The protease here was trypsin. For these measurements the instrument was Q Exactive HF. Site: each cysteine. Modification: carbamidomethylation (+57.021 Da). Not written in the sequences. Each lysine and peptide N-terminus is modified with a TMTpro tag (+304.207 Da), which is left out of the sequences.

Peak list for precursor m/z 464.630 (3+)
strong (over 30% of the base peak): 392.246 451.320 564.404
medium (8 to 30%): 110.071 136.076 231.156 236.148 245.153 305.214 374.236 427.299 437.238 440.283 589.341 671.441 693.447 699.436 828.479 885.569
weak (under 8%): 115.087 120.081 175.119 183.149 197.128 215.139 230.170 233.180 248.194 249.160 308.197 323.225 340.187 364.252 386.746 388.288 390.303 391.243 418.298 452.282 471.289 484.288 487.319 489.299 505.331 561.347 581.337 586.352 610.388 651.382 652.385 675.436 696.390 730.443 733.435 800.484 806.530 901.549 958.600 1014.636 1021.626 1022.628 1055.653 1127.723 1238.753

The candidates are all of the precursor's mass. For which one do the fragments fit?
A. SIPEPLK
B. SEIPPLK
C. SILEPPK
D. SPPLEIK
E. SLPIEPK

Answer: D

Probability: 0.99
Peaks accounted for: tag ion at 305.214 | internal PPL at 308.197 | internal PLE at 340.187 | a1+ at 364.252 | b1+ at 392.246 | internal PPLE at 437.238 | y1+ at 451.320 | b2-H2O+ at 471.289 | b2+ at 489.299 | y2+ at 564.404 | b3+ at 586.352 | a4+ at 671.441 | y3-H2O+ at 675.436 | y3+ at 693.447 | b4+ at 699.436 | a5+ at 800.484 | y4+ at 806.530 | b5+ at 828.479 | y5-H2O+ at 885.569